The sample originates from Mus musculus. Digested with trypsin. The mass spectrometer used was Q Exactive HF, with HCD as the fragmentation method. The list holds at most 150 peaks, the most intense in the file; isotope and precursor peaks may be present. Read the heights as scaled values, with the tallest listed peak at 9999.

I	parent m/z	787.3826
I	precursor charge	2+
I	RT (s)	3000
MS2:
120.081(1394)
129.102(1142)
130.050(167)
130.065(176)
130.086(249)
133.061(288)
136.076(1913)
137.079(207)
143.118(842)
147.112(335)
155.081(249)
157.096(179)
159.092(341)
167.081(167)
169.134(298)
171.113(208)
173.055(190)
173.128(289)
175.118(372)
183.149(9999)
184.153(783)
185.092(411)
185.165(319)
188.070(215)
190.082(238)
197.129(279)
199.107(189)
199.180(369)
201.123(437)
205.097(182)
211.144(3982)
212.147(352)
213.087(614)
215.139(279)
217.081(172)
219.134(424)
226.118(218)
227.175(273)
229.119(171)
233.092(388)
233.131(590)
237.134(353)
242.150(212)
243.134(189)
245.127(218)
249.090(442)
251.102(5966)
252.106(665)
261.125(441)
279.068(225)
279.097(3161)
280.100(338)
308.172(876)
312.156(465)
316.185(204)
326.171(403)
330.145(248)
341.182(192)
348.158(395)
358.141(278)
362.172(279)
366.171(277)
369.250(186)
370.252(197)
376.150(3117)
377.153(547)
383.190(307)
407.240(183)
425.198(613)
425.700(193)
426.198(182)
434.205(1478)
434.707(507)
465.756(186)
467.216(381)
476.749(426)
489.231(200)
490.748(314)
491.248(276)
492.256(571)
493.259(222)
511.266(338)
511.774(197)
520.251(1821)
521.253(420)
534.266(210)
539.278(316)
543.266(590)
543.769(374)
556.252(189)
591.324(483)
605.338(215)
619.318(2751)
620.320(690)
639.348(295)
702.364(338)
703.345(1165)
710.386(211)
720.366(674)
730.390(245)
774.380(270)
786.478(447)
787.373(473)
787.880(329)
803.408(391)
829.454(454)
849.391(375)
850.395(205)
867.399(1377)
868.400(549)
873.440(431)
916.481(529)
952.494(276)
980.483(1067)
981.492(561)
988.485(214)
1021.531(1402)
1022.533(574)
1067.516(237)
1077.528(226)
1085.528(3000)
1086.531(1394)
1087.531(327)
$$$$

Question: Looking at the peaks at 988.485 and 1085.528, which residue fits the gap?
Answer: Gap 97.043: proline (P), residue mass 97.053.

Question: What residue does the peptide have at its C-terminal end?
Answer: Residue: serine (S).

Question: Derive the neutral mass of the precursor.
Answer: The neutral mass is 1572.751 Da, from (m/z − 1.00728) × 2.

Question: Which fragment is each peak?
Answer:
219.134,y2 +LS
366.171,y3 +M(+15.99)
467.216,y4 +T
703.345,y6 +HV
774.380,y7 +A
988.485,y9 +DV
1085.528,y10 +P
543.266,y10^2
279.097,b2 +DY
376.150,b3 +P
489.231,b4 +L
201.123,y2-18
639.348,y6-64
710.386,y7-64
1021.531,y10-64
1067.516,y10-18
511.266,y10-64^2
534.266,y10-18^2
358.141,b3-18
251.102,a2
348.158,a3
308.172,VAH internal
312.156,PDV internal
326.171,LPD internal
362.172,TM(+15.99)L internal
383.190,PDVA internal
407.240,VAHV internal
520.251,PDVAH internal
619.318,PDVAHV internal
136.076,imm(Y)
137.079,imm(Y) iso1
252.106,a2 iso1
280.100,b2 iso1
377.153,b3 iso1
521.253,PDVAH internal iso1
543.769,y10^2 iso1
620.320,PDVAHV internal iso1
1022.533,y10-64 iso1
1086.531,y10 iso1
1087.531,y10 iso2

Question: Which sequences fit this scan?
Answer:
1. DYPLPDVAHVTM(+15.99)LS, 99%

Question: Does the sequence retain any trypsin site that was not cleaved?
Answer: Zero missed sites.